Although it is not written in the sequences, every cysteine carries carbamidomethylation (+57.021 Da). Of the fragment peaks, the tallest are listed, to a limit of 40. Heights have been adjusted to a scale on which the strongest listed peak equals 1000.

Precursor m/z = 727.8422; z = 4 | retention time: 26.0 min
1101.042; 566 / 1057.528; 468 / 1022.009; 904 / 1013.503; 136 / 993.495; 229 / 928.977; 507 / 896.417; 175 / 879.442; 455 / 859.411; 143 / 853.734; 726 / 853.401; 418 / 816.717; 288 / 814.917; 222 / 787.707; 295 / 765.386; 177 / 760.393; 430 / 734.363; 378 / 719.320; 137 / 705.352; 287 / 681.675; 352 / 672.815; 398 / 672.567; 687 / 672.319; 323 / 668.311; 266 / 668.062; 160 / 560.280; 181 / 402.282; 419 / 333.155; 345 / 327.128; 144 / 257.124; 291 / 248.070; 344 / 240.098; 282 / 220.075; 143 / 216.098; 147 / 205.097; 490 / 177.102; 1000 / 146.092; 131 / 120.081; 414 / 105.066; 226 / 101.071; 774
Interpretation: GFQQSCSAGEVEVRPDGSASVNEDVRK [confident]
Mods: only the fixed ones
Formula: C118H190N38O46S
Calculated monoisotopic mass: 2907.3417 Da
Mass error: -0.7 ppm
Explained intensity: 71%
Bond coverage: 14 of 26
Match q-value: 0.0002
Precursor neutral mass: 2907.340 Da
Order taken from the database: G1-F2, R14-V21, N22-D24, V25-K27
Ion assignments: 101.071 (imm. Q) | 120.081 (imm. F) | 177.102 (a2) | 205.097 (b2) | 216.098 (int(QS)) | 220.075 (int(SC-CO)) | 248.070 (int(SC)) | 257.124 (int(QQ)) | 333.155 (b3) | 402.282 (y3) | 681.675 (y19 3+) | 705.352 (y20 3+) | 734.363 (y21 3+) | 760.393 (y6) | 765.386 (y14 2+) | 787.707 (y22 3+) | 814.917 (y15 2+) | 816.717 (y23 3+) | 859.411 (y24 3+) | 879.442 (y16 2+) | 928.977 (y17 2+) | 993.495 (y18 2+) | 1013.503 (y19-NH3 2+) | 1022.009 (y19 2+) | 1057.528 (y20 2+) | 1101.042 (y21 2+)

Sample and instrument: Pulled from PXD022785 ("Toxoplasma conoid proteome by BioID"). The material is from Toxoplasma gondii RH. Experimental condition: strain: RH Δku80 TATi; material: tachyzoites; treatment: biotin; dose: 150 µM; time: 24 h; medium: ED1 medium in human foreskin fibroblasts; extract: streptavidin pulldown. The proteins underwent trypsin digestion. Which instrument? Q Exactive.